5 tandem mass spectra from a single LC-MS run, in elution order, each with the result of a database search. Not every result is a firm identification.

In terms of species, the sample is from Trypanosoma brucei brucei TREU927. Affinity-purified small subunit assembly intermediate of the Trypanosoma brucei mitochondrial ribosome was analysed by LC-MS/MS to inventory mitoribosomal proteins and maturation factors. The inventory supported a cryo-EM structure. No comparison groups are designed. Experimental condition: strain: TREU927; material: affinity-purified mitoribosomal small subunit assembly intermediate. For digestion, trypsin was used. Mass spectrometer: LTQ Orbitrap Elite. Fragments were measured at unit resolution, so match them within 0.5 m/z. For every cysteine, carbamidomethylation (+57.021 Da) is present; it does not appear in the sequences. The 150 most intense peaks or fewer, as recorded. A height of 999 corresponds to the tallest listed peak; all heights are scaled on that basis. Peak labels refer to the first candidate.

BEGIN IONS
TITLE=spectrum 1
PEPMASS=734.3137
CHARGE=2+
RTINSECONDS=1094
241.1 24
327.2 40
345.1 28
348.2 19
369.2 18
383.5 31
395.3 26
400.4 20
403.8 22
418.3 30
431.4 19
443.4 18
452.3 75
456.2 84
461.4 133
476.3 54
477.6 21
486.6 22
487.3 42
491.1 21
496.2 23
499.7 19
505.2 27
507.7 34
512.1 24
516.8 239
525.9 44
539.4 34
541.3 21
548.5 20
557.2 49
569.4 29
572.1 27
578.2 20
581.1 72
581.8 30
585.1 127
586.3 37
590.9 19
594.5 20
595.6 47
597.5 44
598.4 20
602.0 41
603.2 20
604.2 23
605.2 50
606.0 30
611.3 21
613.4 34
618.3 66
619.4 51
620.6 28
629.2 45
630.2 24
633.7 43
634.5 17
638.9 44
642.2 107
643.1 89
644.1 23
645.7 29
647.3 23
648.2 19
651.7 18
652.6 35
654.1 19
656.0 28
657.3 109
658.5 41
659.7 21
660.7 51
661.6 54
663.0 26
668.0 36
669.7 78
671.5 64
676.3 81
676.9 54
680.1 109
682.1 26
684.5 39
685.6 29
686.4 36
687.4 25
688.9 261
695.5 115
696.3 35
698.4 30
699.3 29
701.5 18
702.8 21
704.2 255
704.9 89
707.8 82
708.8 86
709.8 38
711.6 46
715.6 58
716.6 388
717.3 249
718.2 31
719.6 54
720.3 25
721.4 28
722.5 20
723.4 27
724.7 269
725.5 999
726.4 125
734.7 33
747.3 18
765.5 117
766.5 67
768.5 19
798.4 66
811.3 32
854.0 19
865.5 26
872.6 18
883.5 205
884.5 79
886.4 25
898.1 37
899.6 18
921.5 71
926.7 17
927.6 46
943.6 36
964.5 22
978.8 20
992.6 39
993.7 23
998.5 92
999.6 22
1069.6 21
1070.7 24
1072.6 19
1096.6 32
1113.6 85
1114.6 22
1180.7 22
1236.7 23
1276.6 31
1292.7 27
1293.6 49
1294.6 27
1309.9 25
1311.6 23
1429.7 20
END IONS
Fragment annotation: 487.3 (y5), 657.3 (y7 +AV), 883.5 (y9 +PE), 585.1 (b4), 682.1 (b5 +P), 811.3 (b6 +E), 1293.6 (b12), 865.5 (y9-18), 516.8 (y10-18^2+), 1276.6 (b12-17), 725.5 (parent-18^2+), 884.5 (y9 iso1), 1294.6 (b12 iso1)
First choice: CQEEPEAVGVVGR, carrying a calcium ion in place of two protons (+37.947 Da) at an undetermined site - 0.90

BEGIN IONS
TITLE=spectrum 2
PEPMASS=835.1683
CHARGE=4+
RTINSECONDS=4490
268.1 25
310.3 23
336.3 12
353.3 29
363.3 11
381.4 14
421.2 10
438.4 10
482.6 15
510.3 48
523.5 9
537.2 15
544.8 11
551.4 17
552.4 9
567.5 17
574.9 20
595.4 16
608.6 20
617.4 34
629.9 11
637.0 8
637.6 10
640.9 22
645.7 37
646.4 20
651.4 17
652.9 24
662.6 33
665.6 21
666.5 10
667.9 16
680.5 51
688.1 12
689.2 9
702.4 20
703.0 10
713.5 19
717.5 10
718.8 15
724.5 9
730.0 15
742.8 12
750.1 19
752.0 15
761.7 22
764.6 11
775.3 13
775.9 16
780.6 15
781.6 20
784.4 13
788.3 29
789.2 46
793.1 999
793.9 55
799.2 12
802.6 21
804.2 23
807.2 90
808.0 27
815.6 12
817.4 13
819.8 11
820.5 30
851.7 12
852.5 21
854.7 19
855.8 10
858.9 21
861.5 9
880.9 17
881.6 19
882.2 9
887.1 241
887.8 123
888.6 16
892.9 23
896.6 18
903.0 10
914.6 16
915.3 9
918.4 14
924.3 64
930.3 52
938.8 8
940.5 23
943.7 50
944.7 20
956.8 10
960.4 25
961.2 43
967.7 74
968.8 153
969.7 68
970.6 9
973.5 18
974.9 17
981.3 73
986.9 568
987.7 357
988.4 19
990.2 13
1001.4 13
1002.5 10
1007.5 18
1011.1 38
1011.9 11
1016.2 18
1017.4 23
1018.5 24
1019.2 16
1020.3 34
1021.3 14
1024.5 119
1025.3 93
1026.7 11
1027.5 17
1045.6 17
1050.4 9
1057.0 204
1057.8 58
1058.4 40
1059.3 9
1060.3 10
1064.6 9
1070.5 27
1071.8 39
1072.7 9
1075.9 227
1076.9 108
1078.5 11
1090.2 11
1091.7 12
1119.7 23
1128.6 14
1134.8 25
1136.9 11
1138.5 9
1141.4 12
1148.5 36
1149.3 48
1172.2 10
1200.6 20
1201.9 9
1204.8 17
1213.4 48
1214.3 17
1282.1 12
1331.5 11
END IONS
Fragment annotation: 310.3 (y2 +YK), 1200.6 (y9), 968.8 (y16^2+), 1148.5 (y19^2+ +FNV), 887.1 (y22^3+ +PHQ), 986.9 (y25^3+ +GLE), 1075.9 (y28^3+ +GPI), 268.1 (b3 +IGP), 680.5 (b7), 1024.5 (b10-18 or y26^3+)
First choice: IGPIGLEPHQFNVPAELGFVEQYDNLQYK with a sodium ion in place of a proton (+21.982 Da); the site is not settled - 0.90

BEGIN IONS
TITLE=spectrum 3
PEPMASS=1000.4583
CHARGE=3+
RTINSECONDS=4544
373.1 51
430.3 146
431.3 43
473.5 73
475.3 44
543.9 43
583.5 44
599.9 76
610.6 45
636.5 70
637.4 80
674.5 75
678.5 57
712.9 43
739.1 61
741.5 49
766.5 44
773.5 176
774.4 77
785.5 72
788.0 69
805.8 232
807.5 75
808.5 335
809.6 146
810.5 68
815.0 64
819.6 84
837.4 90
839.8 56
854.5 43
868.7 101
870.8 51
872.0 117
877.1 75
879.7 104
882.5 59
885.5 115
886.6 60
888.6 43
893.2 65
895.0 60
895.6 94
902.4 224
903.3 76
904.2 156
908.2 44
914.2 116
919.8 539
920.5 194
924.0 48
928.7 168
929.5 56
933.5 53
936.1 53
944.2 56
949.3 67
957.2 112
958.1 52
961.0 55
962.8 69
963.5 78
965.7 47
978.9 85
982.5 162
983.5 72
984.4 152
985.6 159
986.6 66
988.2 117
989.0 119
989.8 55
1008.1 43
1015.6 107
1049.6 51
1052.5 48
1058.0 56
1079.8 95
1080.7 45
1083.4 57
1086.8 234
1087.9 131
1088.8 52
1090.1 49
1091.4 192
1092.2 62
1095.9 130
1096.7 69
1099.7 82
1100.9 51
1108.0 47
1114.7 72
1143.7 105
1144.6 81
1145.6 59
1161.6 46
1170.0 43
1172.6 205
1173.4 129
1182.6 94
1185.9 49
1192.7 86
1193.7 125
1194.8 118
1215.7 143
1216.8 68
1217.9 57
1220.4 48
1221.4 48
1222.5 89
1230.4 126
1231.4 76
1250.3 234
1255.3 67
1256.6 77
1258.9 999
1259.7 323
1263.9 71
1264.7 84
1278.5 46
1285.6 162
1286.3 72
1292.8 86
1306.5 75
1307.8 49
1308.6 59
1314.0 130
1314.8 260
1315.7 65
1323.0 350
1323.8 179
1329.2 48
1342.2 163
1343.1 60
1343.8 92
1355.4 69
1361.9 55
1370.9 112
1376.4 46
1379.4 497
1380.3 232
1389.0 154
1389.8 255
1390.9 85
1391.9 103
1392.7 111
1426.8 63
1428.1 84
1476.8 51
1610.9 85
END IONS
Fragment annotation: 473.5 (y5), 636.5 (y6 +Y), 773.5 (y7 +H), 902.4 (y8 +E), 1015.6 (y9 +L), 1086.8 (y10 +A), 1215.7 (y11 +E), 1343.8 (y12 +Q), 868.7 (y16^2+), 1091.4 (y19^2+ +YME(na)), 1172.6 (y20^2+ +Y), 1230.4 (y21^2+ +D), 1258.9 (y22^2+ +G), 1323.0 (y23^2+ +Q), 1379.4 (y24^2+ +L), 919.8 (y24^3+), 819.6 (b7), 982.5 (b8 +Y), 1264.7 (b10 +ME(na)), 1182.6 (b20^2+), 1292.8 (b22^2+ +YG), 1342.2 (b23^2+ +V), 1391.9 (b24^2+ +V), 885.5 (y8-17), 774.4 (y7 iso1), 886.6 (y8-17 iso1), 903.3 (y8 iso1), 983.5 (b8 iso1), 1087.9 (y10 iso1), 1216.8 (y11 iso1)
First choice: LELQGDYYMEGGMFQEALEHYGVVAK + a sodium ion in place of a proton (+21.982 Da) (site open) - 0.90

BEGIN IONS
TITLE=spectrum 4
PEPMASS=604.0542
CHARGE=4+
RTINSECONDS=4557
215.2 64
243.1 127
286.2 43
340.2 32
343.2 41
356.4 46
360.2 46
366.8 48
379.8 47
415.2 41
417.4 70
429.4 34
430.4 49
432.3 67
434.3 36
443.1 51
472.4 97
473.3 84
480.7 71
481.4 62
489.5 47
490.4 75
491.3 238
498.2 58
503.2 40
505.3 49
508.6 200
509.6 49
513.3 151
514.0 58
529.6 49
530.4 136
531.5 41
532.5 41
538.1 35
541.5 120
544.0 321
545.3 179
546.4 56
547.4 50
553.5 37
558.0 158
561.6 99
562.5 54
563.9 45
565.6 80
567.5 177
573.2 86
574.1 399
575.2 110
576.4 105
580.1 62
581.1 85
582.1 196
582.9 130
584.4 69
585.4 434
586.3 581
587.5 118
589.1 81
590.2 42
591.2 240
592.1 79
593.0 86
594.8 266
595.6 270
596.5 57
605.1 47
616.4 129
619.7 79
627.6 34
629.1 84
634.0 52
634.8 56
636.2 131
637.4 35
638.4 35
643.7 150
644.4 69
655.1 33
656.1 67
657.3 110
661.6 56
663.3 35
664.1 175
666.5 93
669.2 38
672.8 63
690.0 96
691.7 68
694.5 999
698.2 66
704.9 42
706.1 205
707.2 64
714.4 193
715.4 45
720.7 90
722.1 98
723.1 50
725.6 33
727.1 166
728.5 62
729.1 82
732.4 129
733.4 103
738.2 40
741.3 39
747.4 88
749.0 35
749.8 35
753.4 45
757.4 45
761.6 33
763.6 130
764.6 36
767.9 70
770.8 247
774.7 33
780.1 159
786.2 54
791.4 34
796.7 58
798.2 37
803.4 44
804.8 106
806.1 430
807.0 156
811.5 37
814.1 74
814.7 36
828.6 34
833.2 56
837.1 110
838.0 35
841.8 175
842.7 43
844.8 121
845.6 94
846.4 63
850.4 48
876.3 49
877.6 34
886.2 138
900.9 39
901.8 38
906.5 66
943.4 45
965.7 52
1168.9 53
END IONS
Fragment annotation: no ion series assigned
First choice: no reliable match

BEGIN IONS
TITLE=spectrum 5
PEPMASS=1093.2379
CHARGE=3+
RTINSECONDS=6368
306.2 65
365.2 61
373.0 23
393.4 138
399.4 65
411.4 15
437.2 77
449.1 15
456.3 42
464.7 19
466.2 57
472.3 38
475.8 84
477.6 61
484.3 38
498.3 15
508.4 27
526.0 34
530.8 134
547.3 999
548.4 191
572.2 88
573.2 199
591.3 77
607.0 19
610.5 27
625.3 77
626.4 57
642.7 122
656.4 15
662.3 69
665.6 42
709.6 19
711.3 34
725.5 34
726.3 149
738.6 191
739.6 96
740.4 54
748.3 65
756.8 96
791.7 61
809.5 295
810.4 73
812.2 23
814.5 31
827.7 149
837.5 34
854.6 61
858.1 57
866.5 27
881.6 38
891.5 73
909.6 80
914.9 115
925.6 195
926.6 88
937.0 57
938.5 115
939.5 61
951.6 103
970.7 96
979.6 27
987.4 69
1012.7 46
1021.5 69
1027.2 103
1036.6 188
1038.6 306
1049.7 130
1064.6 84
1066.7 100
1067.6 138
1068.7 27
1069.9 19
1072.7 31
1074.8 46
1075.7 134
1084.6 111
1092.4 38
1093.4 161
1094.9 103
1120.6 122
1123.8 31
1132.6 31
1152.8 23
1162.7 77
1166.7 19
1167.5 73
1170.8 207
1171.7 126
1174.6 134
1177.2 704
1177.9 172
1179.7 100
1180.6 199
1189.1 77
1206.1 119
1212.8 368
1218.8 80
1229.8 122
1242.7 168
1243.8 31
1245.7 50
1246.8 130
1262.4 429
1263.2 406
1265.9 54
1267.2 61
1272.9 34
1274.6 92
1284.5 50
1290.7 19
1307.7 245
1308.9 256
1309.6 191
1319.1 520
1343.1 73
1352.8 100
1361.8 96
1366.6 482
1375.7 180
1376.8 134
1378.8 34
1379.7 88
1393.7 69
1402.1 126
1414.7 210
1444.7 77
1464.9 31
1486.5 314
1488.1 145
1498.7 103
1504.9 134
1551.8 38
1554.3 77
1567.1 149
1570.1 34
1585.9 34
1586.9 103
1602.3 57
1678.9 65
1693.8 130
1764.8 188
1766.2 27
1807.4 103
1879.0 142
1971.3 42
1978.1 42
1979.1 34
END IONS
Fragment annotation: no ion series assigned
First choice: no peptide assigned